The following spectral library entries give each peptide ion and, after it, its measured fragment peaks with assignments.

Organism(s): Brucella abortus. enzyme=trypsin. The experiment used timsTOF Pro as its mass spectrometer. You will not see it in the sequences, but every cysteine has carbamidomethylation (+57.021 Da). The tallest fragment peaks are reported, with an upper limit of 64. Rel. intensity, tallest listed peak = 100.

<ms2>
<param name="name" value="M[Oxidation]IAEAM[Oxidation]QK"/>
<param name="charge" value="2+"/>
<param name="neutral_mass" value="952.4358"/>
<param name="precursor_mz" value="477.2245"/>
<mass>199.132 233.131 233.142 240.168 255.153 258.142 275.172 283.139 304.146 305.164 327.119 347.137 349.663 375.199 384.718 392.193 396.196 397.132 397.167 408.699 411.261 413.151 413.227 418.175 419.158 422.209 426.686 429.241 430.189 443.224 444.722 445.226 445.250 455.152 464.162 470.179 493.244 505.258 521.244 558.284 559.247 576.175 594.281 602.803 622.288 629.326 633.307 645.335 672.363 692.317 693.295 693.324 695.329 703.315 734.262 737.349 742.415 750.388 752.382 753.407 778.461 800.369 806.403 816.397</mass>
<intensity>6.9 13.4 8.2 9.3 6.5 4.4 11.9 6.4 4.5 4.9 4.8 7.7 4.8 4.5 4.4 4.9 5.9 5.9 6.2 16.9 5.0 7.7 10.9 4.5 7.5 20.5 5.0 5.1 4.9 5.1 4.3 17.4 6.4 4.4 4.9 5.9 14.2 10.1 16.0 16.4 5.0 6.3 7.7 6.6 45.6 76.8 5.0 4.4 4.4 6.3 5.2 100.0 11.5 10.1 5.7 8.8 5.5 8.3 5.5 5.5 5.0 4.7 5.9 16.7</intensity>
<assignment>"" "a2" "" "" "" "y2-NH3" "y2" "" "" "" "" "AM[Oxidation]Q internal" "" "" "" "" "" "" "" "" "" "" "" "" "AEAM[Oxidation] internal" "y3" "" "" "" "" "" "prec-CH4SO++" "" "" "" "" "y4" "" "" "y5-CH4SO" "" "" "" "" "y5" "y6-CH4SO" "" "" "" "" "" "y6" "" "" "" "" "y7-CH4SO" "" "" "" "" "" "y7" ""</assignment>
</ms2>
Probability: 0.99

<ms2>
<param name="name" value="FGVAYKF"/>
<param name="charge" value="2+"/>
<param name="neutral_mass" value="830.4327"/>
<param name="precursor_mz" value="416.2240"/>
<mass>205.943 228.138 235.112 247.145 257.133 259.148 275.141 276.185 277.154 284.048 286.158 292.165 293.172 294.180 295.335 303.617 304.163 309.194 347.209 356.163 364.205 373.177 373.190 386.709 391.194 423.177 439.239 455.216 457.248 462.274 509.866 511.269 519.292 528.282 537.304 582.285 610.310 623.356 627.359 628.349 648.359 667.343 667.369 668.935 684.377</mass>
<intensity>4.9 7.9 10.0 13.4 6.4 6.1 10.2 9.9 21.7 5.0 8.5 24.8 15.8 100.0 2.1 11.1 12.2 3.0 5.0 6.2 7.8 3.3 6.1 14.0 23.1 5.9 7.9 11.9 6.5 2.0 3.0 6.2 2.7 57.6 5.5 3.2 7.9 8.1 5.8 12.3 4.4 6.5 9.3 2.4 65.5</intensity>
<assignment>"" "" "" "" "" "" "" "" "y2-NH3" "" "b3-H2O" "YK internal" "" "y2" "" "" "b3" "" "" "" "" "" "" "" "" "" "" "" "y3" "VAYK internal" "" "" "" "y4" "" "" "" "" "y5" "" "b6-H2O" "y6-NH3" "" "" "y6"</assignment>
</ms2>
Probability: 0.99

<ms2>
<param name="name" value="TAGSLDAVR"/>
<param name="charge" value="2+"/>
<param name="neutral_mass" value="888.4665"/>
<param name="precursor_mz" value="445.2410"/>
<mass>223.145 226.116 244.623 251.150 255.113 304.676 315.133 318.671 331.156 336.375 345.229 346.157 355.154 361.198 362.138 369.175 370.213 375.132 376.194 389.854 391.200 391.242 395.219 400.215 403.217 415.182 415.714 434.206 453.215 460.249 471.221 488.251 489.244 507.281 507.302 512.552 519.317 525.272 535.276 569.303 569.331 573.336 577.260 579.282 580.368 587.318 592.328 595.276 604.344 608.352 610.342 614.314 618.329 634.332 660.370 692.365 702.347 717.392 741.920 756.397 758.401 776.412 788.425 816.456</mass>
<intensity>5.6 5.2 4.6 11.2 4.3 7.1 3.8 5.3 7.1 6.8 8.2 4.6 5.3 5.1 4.4 4.0 6.4 3.8 5.3 4.6 10.5 6.1 4.0 5.6 14.9 4.2 4.0 4.5 4.0 18.8 10.2 40.8 7.3 5.1 9.6 4.7 8.6 4.8 3.8 6.2 5.8 18.8 4.2 3.8 5.8 7.0 4.1 4.3 5.6 11.6 4.0 8.7 3.8 4.2 22.1 10.1 5.1 100.0 4.0 12.1 4.4 13.6 29.5 4.3</intensity>
<assignment>"" "" "" "" "" "" "" "" "" "" "y3" "" "" "" "" "" "" "" "" "" "" "" "" "" "" "" "" "" "" "y4" "" "" "" "" "" "" "" "" "" "" "" "y5" "" "" "" "" "" "" "" "" "" "" "" "" "y6" "" "" "y7" "" "" "" "" "y8" ""</assignment>
</ms2>
Probability: 0.99

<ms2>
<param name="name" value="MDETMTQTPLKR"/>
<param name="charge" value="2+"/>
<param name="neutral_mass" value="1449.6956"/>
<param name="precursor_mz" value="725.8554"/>
<mass>220.080 247.071 284.147 339.238 358.106 376.118 379.120 414.132 440.285 444.193 449.169 459.155 463.204 477.165 488.778 511.290 512.000 513.347 513.372 515.174 528.831 530.280 532.196 532.211 535.159 538.292 554.818 561.199 585.817 588.196 590.194 593.821 599.828 602.820 602.834 608.209 614.397 633.319 642.815 652.322 660.334 660.838 665.323 666.815 686.355 691.244 696.344 698.351 707.840 709.253 710.354 717.857 742.459 843.500 974.519 974.549 974.591 1075.602 1076.587 1204.631 1319.642 1432.685 1449.856 1450.704</mass>
<intensity>1.5 1.3 1.6 1.5 1.9 4.9 1.2 1.7 1.3 1.8 2.1 9.7 1.4 5.5 1.5 1.6 1.2 15.1 3.1 3.0 2.7 1.3 1.4 4.6 1.2 1.3 2.4 2.0 1.9 2.0 2.1 3.9 1.2 8.0 1.3 2.6 9.3 1.2 1.2 2.8 2.1 2.1 1.2 1.1 1.4 2.3 1.2 1.3 1.4 5.5 1.7 5.1 9.8 29.6 1.9 6.2 1.3 4.7 4.0 14.5 2.4 16.5 2.3 100.0</intensity>
<assignment>"" "b2" "" "PLK internal" "b3-H2O" "b3" "" "" "TPLK internal" "" "a4" "b4-H2O" "" "b4" "" "" "" "y4" "" "" "" "" "" "" "" "y9++" "" "" "" "" "b5-H2O" "y10-H2O++" "" "y10++" "" "b5" "y5" "" "" "" "y11++" "y11++ isotope" "" "" "" "b6-H2O" "" "" "" "b6" "" "" "y6" "y7" "" "y8" "" "y9" "" "y10" "y11" "" "" "prec"</assignment>
</ms2>
Probability: 0.99